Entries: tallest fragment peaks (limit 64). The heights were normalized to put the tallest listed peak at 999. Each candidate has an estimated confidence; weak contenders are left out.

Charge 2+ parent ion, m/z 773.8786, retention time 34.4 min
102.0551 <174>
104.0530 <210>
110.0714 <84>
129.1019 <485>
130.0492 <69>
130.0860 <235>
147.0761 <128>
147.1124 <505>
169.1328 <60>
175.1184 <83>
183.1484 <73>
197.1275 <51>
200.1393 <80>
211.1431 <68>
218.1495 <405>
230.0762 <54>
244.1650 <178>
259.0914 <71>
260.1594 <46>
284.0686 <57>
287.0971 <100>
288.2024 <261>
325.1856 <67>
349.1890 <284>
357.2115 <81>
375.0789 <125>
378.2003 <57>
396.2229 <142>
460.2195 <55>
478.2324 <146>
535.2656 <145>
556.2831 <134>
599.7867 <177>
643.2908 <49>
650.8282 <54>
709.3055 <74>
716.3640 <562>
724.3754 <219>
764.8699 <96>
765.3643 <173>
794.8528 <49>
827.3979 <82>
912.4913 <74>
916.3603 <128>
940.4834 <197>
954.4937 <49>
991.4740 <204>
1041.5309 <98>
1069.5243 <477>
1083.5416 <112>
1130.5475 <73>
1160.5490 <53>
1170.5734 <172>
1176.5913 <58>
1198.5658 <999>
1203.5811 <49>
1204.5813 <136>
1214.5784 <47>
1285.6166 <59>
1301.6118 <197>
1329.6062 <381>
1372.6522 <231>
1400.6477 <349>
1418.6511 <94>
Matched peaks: 147.1124: y1; 218.1495: y2; 349.1890: y3; 478.2324: y4; 991.4740: y9; 716.3640: y13++; 230.0762: b2; 287.0971: b3; 556.2831: b5; 827.3979: b8; 940.4834: b9; 1069.5243: b10; 535.2656: b10++; 1198.5658: b11; 599.7867: b11++; 1329.6062: b12; 1400.6477: b13; 129.1019: y1-H2O; 130.0860: y1-NH3; 200.1393: y2-H2O; 460.2195: y4-H2O; 1130.5475: y10-NH3; 650.8282: y12-NH3++; 912.4913: a9; 1041.5309: a10; 1170.5734: a11; 1301.6118: a12; 1372.6522: a13; 764.8699: precursor-H2O++; 765.3643: precursor-NH3++; 259.0914: int EQ(+0.98); 643.2908: int PSSLEQ(+0.98); 102.0551: imm E; 104.0530: imm M
ID: DNGIRPSSLEQ(+0.98)MAK (99%)
Monoisotopic mass: 1545.7457 Da | Precursor mass error: -2.0 ppm | Bond coverage: 10 of 13 | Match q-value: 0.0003 | Source protein: Trifunctional enzyme subunit beta, mitochondrial (HADHB, P55084) | Location: 278-291 | Organism: Homo sapiens | Order not fixed by the main ion series: I4-R5, P6-S8

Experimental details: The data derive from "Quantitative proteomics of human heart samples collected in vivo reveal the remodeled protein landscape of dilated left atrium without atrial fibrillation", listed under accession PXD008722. This one is from Homo sapiens. Sample conditions: material: right atrium biopsy; clinical group: mitral valve regurgitation; fraction: 12. The peptides result from digestion with trypsin. Fragmentation was carried out by HCD, with Q Exactive as the instrument.